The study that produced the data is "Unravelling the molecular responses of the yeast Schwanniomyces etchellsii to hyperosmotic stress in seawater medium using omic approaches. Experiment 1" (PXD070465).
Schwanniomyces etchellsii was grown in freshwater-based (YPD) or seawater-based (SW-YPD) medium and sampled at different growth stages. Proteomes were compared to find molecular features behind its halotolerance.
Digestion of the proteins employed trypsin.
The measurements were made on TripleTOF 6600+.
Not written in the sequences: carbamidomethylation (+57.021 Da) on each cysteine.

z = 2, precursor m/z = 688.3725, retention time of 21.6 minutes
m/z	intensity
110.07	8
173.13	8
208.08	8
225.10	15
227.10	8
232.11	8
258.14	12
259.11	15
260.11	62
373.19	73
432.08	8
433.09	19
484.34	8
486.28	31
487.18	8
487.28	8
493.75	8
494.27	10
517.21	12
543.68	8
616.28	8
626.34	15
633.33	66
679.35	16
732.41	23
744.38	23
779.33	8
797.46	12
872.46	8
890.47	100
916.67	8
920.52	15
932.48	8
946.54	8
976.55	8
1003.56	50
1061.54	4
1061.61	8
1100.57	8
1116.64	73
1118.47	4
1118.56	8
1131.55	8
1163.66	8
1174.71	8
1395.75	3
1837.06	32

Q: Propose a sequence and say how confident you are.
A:
1) MQLLGTVGSVNTR (prob. 99%)

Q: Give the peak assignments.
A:
m/z 890.47: y(9)
m/z 373.19: b(3)
m/z 1116.64: y(11)
m/z 633.33: y(6)
m/z 260.11: b(2)
m/z 1003.56: y(10)
m/z 486.28: b(4)
m/z 732.41: y(7)
m/z 679.35: precursor-H2O^2+
m/z 626.34: b(6)-H2O
m/z 258.14: internal GTV
m/z 232.11: a(2)
m/z 872.46: y(9)-H2O
m/z 1100.57: b(11)

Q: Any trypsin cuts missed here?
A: Zero.